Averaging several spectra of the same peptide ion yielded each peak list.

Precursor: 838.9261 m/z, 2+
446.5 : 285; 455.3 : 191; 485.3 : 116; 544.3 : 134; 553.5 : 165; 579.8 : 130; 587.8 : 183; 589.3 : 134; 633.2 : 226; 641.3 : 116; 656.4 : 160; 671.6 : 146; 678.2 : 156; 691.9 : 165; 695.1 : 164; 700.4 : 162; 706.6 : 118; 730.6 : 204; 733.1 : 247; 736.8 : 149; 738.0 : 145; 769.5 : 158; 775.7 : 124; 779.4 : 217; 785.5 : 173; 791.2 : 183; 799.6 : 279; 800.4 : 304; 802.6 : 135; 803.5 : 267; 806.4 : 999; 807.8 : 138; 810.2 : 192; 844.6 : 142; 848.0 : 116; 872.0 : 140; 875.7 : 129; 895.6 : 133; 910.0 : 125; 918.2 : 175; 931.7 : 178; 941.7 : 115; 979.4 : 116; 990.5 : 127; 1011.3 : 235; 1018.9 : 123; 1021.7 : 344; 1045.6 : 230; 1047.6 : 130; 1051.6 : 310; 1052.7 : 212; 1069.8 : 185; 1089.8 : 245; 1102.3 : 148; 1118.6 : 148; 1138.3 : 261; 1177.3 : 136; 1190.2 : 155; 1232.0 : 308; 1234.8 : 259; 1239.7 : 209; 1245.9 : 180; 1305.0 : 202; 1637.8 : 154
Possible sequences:
  (ac)-GSAGVASSSSDVAISALR, 90%
PTMs: acetylation on the N-terminus; Elemental formula: C68H117N21O28; Calculated monoisotopic mass: 1675.8377 Da; Explained intensity: 11%; Bonds covered: 7 of 17; Order taken from the database: G1-A6, D11-V12, S15-R18
Peak assignments:
y4 446.5
y8 844.6
y9 931.7
y11++ 553.5
b6 485.3
b12 1047.6
b13 1118.6
b8-H2O 641.3
a7 or y11-H2O++ 544.3

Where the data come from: Taxon: Arabidopsis thaliana. Fragmentation | CID. Expect fragment mass errors of up to 0.5 m/z.